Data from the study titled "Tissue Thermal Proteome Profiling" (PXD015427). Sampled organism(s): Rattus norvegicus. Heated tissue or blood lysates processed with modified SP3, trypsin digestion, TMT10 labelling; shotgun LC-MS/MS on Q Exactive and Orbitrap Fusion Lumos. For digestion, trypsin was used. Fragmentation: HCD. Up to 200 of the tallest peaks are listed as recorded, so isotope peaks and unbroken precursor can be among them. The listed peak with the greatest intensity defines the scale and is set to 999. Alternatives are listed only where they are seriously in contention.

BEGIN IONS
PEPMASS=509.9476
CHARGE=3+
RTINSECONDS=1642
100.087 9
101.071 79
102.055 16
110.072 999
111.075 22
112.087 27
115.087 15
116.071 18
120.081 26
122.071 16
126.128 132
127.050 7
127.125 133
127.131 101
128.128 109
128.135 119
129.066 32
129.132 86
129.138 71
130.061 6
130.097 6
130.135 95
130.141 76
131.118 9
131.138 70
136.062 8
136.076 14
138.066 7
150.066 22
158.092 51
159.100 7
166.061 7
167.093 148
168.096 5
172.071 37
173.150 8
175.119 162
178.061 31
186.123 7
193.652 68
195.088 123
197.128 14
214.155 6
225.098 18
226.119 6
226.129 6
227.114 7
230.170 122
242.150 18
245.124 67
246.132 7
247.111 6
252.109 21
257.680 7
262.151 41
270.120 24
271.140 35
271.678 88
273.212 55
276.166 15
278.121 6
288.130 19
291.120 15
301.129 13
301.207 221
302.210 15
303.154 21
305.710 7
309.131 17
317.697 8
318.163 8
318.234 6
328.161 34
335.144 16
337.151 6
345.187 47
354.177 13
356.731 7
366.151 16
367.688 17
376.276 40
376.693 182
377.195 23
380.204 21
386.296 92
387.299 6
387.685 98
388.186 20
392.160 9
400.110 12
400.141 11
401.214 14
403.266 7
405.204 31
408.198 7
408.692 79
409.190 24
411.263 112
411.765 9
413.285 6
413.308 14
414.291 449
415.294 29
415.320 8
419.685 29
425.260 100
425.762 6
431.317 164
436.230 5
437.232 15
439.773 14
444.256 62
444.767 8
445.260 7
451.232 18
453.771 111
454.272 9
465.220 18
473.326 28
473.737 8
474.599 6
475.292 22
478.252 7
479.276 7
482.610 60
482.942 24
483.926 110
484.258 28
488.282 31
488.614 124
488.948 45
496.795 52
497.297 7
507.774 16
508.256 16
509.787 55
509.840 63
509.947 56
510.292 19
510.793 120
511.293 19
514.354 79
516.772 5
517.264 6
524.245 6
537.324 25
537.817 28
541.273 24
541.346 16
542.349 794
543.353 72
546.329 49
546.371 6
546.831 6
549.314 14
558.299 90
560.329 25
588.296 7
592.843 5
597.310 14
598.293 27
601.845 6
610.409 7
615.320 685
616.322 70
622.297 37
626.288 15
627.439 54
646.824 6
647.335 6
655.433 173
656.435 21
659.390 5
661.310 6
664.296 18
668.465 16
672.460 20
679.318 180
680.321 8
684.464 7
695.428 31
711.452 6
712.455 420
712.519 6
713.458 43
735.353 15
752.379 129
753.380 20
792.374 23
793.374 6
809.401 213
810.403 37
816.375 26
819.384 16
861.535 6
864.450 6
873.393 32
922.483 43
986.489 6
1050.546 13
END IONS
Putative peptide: (tmt)-AIQIGHGNVM(ox)SR
Probability: 99%
PTMs: a TMT 6/10/11-plex tag on the N-terminus and oxidation on M10 | Formula: C61[13C]4H111N20[15N]O19S | Monoisotopic mass: 1526.8190 Da | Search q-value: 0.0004 | Source protein: Z-DNA-binding protein 1 (Zbp1, Q8VDA5) | Organism: Rattus norvegicus | Precursor neutral mass: 1526.821 Da | Order not shown by the fragments: none
Peak labels: H immonium (110.072), b3 (542.349), y6-CH4SO (615.320), b2 (414.291), b5 (712.455), b1 (301.207), y8-CH4SO (809.401), y7-CH4SO(2+) (376.693), y6 (679.318), b4 (655.433), y1 (175.119), GH-CO internal (167.093), tag reporter (127.125), tag reporter (126.128), y7-CH4SO (752.379), p-CH4SO(3+) (488.614), GH internal (195.088), cleaved tag (230.170), tag reporter (128.135), b7(2+) (453.771), tag reporter (128.128), tag reporter (127.131), b6(2+) (425.260), tag reporter (130.135), a2 (386.296), y5-CH4SO (558.299), tag reporter (129.132), a3 (514.354), y7(2+) (408.692), Q immonium (101.071), tag reporter (130.141), b3 iso1 (543.353), tag reporter (129.138), y6-CH4SO iso1 (616.322), tag reporter (131.138), y2-NH3 (245.124), y4-CH4SO (444.256), p(3+) (509.947), a1 (273.212), a4 (627.439), y1-NH3 (158.092), y3-CH4SO (345.187), p-CH4SO(3+) iso1 (488.948), b5 iso1 (713.458), y9-CH4SO (922.483), y2 (262.151), GN internal (172.071), y5 (622.297), y8-CH4SO iso1 (810.403), GNV internal (271.140), y8 (873.393), b5-NH3 (695.428), b2 iso1 (415.294), R-NH3 immonium (112.087), y7 (816.375), b9(2+) (560.329), y7(2+) iso1 (409.190), y7-CH4SO(2+) iso1 (377.195), H immonium iso1 (111.075), GHG internal (252.109), b4 iso1 (656.435), y7-CH4SO iso1 (753.380), IQ internal (242.150), HGN internal (309.131), y4 (508.256), GHGN internal (366.151), b1 iso1 (302.210), y10-CH4SO (1050.546), b7(2+) iso1 (454.272), y3-NH3 (392.160), y6 iso1 (680.321), b7-H2O(2+) (444.767), HGNV internal (408.198), y4-CH4SO iso1 (445.260), a5 (684.464), IQ-CO internal (214.155), y6-H2O (661.310), VM(ox) internal (247.111), b6(2+) iso1 (425.762), a2 iso1 (387.299), y9 (986.489), GH-CO internal iso1 (168.096), QIGH internal (436.230)